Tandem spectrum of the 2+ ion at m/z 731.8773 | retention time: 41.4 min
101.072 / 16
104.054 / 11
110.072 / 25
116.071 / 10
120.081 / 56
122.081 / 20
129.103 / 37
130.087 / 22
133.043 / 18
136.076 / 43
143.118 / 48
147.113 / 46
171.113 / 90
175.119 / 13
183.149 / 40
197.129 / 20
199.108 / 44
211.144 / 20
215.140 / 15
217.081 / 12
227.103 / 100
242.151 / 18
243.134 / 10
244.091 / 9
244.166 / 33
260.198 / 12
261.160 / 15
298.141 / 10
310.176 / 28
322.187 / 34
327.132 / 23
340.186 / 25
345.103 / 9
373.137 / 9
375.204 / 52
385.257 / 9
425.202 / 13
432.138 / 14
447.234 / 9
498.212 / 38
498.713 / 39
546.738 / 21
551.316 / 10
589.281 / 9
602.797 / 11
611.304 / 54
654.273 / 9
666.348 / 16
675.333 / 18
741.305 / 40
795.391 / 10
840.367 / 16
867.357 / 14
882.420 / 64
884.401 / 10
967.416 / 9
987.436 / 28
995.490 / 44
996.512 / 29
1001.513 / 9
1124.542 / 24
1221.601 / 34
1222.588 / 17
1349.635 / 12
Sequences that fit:
- IGAPEISEDQYIK (0.99)
Modified residues: none
Molecular formula: C65H103N15O23
Precursor error: +3.4 ppm
Intensity explained: 38%
Backbone bonds with an ion: 10 of 12
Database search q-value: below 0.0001
Observed mass: 1461.740 Da
Peak identities: 101.072: Imm-Q | 129.103: y1-H2O | 130.087: y1-NH3 | 136.076: Imm-Y | 143.118: a2 | 147.113: y1 | 171.113: b2 | 242.151: b3 | 260.198: y2 | 298.141: int APE | 340.186: int PEI | 373.137: int EDQ | 551.316: y4 | 602.797: y10-NH3++ | 611.304: y10++ | 666.348: y5 | 675.333: y12++ | 795.391: y6 | 882.420: y7 | 1124.542: y9 | 1221.601: y10

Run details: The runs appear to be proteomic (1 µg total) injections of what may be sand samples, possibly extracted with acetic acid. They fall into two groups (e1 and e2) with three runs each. Digested with trypsin. These are HCD spectra.